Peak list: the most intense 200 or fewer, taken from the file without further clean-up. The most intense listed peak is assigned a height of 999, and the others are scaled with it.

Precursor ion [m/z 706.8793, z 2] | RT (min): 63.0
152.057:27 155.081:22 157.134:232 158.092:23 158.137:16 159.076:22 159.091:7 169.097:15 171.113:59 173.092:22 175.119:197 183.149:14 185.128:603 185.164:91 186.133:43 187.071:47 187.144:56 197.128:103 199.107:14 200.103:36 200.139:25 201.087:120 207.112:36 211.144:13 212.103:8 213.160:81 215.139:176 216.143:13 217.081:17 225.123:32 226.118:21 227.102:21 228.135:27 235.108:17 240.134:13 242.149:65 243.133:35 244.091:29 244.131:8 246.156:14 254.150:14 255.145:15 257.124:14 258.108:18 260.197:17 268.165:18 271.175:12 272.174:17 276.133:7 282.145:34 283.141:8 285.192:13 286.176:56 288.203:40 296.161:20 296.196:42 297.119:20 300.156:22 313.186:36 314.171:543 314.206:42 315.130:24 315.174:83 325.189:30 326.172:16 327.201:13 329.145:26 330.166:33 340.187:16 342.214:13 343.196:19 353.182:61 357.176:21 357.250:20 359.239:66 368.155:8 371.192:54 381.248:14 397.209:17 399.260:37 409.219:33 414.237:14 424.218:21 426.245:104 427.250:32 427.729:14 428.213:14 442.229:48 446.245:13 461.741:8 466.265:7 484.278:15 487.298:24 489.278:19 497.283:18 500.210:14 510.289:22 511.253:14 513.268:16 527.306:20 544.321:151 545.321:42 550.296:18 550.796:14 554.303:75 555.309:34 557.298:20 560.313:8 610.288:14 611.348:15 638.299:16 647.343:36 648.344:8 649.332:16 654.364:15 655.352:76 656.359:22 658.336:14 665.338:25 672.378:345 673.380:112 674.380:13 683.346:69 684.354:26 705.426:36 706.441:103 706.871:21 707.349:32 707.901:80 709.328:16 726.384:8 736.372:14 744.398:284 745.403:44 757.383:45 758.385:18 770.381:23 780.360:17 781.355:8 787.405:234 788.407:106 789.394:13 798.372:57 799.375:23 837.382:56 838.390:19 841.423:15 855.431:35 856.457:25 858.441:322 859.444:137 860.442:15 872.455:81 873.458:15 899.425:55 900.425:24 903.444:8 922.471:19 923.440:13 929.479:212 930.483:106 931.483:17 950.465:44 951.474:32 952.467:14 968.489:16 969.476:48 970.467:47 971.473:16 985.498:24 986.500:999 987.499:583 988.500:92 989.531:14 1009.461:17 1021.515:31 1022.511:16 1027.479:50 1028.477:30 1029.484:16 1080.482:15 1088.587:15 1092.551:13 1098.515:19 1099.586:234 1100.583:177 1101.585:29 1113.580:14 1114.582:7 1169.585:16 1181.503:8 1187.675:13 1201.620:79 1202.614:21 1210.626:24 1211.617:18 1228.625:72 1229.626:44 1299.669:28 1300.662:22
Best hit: LAEIGAADQGQALR
Reliability: almost certain
Other candidates: none
PTMs: none | Formula: C59H101N19O21 | Protein match: Iron-sulfur cluster assembly family protein (SPO2506, Q5LQI4) | Position in protein: 15-28 | Taxon: Ruegeria pomeroyi | Measured neutral mass: 1411.744 Da
What each peak is: 175.119: y1, 288.203: y2, 359.239: y3, 487.298: y4, 544.321: y5, 672.378: y6, 787.405: y7, 858.441: y8, 929.479: y9, 986.500: y10, 1099.586: y11, 550.296: y11^2, 1228.625: y12, 1299.669: y13, 185.128: b2, 314.171: b3, 484.278: b5, 158.092: y1-17, 271.175: y2-17, 342.214: y3-17, 655.352: y6-17, 770.381: y7-17, 841.423: y8-17, 968.489: y10-18, 969.476: y10-17, 1210.626: y12-18, 296.161: b3-18, 466.265: b5-18, 157.134: a2, 286.176: a3, 159.076: internal AD-28, 171.113: internal IG, 173.092: internal AE-28, 187.071: internal AD, 200.103: internal QA, 201.087: internal AE, 215.139: internal EI-28, 225.123: internal EI-18, 242.149: internal IGA, 243.133: internal EI, 244.091: internal DQ, 257.124: internal GQA, 258.108: internal AAD, 282.145: internal EIG-18, 300.156: internal EIG, 313.186: internal QAL, 315.130: internal ADQ, 371.192: internal AEIG, 158.137: a2 iso1, 186.133: b2 iso1, 216.143: internal EI-28 iso1, 315.174: b3 iso1, 545.321: y5 iso1, 550.796: y11^2 iso1, 656.359: y6-17 iso1, 673.380: y6 iso1, 674.380: y6 iso2, 788.407: y7 iso1, 859.444: y8 iso1, 860.442: y8 iso2, 930.483: y9 iso1, 931.483: y9 iso2, 987.499: y10 iso1, 988.500: y10 iso2, 1100.583: y11 iso1, 1101.585: y11 iso2, 1229.626: y12 iso1, 1300.662: y13 iso1

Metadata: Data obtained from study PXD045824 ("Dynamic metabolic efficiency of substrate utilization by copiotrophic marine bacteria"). Organisms in this study: Alteromonas macleodii and Ruegeria pomeroyi DSS-3. Recorded for this sample: strain: DSS-3; material: cells; medium: glucose + acetate. Protease used: trypsin. These spectra were measured on Orbitrap Fusion.